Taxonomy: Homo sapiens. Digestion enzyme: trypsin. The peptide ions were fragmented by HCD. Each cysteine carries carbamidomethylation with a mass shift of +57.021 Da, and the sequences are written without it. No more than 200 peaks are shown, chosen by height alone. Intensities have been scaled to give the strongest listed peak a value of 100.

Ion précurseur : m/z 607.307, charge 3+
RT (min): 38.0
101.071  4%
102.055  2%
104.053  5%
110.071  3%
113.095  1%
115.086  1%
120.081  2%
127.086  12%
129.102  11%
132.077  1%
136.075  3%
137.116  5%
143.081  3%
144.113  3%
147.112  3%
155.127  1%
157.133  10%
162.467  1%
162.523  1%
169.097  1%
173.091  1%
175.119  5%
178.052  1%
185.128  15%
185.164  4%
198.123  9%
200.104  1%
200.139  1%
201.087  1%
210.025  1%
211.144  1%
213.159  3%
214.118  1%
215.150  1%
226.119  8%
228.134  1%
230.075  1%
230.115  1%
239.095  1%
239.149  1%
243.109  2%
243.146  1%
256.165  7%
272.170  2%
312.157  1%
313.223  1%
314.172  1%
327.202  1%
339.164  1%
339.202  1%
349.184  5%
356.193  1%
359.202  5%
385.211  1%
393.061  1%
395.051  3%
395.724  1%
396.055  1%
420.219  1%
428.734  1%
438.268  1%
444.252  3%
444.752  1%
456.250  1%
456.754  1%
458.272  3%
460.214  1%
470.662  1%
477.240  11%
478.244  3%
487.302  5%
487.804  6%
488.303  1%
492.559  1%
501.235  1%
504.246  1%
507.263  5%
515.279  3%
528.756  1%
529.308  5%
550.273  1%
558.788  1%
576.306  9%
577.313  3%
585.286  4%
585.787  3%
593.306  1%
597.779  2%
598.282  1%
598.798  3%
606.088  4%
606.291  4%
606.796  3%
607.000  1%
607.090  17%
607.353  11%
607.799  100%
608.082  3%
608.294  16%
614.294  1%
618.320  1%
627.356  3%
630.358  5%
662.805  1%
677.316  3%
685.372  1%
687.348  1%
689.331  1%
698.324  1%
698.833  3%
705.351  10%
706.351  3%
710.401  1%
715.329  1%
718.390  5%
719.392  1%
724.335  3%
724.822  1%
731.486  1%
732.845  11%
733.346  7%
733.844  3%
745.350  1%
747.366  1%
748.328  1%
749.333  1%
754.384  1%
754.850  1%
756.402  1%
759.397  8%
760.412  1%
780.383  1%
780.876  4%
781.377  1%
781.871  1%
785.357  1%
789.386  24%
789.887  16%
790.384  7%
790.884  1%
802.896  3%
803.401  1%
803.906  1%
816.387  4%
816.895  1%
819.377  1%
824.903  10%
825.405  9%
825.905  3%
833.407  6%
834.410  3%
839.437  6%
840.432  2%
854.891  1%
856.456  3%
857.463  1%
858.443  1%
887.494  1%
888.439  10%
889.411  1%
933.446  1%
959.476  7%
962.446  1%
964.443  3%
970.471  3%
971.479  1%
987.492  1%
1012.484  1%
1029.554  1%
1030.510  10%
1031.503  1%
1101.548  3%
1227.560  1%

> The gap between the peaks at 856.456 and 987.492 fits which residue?
The gap amounts to 131.036; the matching residue is methionine (M) at residue mass 131.040.

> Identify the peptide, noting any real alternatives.
- (carb)-KALSRQEMQEVQSSR (firm, 99%)

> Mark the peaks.
101.071 -> imm(Q); 102.055 -> imm(E); 104.053 -> imm(M); 144.113 -> a1; 175.119 -> y1; 215.150 -> a2; 226.119 -> b2-NH3; 230.115 -> y4-H2O++; 243.146 -> b2; 339.202 -> b3-NH3; 349.184 -> y3; 420.219 -> b7-NH3++; 428.734 -> b7++; 460.214 -> y4-NH3; 477.240 -> y4; 478.244 -> y4 isotope; 550.273 -> y14+++; 576.306 -> y5; 577.313 -> y5 isotope; 614.294 -> b10-NH3++; 687.348 -> y6-H2O; 689.331 -> y11++; 705.351 -> y6; 706.351 -> y6 isotope; 710.401 -> b6-NH3; 724.335 -> y12-NH3++; 732.845 -> y12++; 733.346 -> y12++ isotope; 733.844 -> y12++ 2nd isotope; 780.383 -> y13-H2O++; 780.876 -> y13-NH3++; 781.377 -> y13-NH3++ isotope; 789.386 -> y13++; 789.887 -> y13++ isotope; 790.384 -> y13++ 2nd isotope; 790.884 -> y13++ 3rd isotope; 816.387 -> y7-NH3; 824.903 -> y14++; 825.405 -> y14++ isotope; 825.905 -> y14++ 2nd isotope; 833.407 -> y7; 834.410 -> y7 isotope; 839.437 -> b7-NH3; 856.456 -> b7; 857.463 -> b7 isotope; 964.443 -> y8; 970.471 -> b8-NH3; 971.479 -> b8-NH3 isotope; 987.492 -> b8; 1227.560 -> b10-NH3